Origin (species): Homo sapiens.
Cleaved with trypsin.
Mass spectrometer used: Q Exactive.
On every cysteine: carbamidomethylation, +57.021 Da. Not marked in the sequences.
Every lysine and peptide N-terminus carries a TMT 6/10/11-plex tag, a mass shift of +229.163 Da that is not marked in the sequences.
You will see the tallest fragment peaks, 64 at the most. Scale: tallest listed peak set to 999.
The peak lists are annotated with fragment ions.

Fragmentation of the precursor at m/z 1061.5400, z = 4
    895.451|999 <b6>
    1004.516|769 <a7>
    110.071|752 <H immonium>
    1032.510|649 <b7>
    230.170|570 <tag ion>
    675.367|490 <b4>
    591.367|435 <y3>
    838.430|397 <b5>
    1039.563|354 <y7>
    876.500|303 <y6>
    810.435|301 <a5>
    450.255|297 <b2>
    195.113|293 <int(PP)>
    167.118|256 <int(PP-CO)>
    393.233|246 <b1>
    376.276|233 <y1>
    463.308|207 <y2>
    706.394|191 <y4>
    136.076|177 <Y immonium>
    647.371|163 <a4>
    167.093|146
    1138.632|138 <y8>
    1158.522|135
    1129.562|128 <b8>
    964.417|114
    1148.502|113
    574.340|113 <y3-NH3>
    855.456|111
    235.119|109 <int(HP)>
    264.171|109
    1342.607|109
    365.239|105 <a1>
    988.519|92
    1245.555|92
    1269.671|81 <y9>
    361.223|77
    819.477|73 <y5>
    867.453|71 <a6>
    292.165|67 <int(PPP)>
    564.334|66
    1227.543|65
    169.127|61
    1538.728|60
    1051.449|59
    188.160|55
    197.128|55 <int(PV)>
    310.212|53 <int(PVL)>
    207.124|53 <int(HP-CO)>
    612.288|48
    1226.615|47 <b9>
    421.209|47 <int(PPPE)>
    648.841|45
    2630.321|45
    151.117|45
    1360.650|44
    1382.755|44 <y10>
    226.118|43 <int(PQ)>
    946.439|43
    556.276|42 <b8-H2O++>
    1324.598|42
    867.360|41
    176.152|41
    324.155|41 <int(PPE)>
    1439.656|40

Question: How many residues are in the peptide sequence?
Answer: Residue count: 35.

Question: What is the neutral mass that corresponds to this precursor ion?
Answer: Neutral mass = 4 × (m/z − 1.00728) = 4242.131 Da.

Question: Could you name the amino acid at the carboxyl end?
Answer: Lysine [K].

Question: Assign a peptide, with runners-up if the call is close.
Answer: YGPQYGHPPPPPPPPEYGPHADSPVLMVYGLDQSK
Reliability: 0.99

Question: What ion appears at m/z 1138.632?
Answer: m/z 1138.632 is due to y8, that is, the last 8 residues (VYGLDQSK), charge 1+.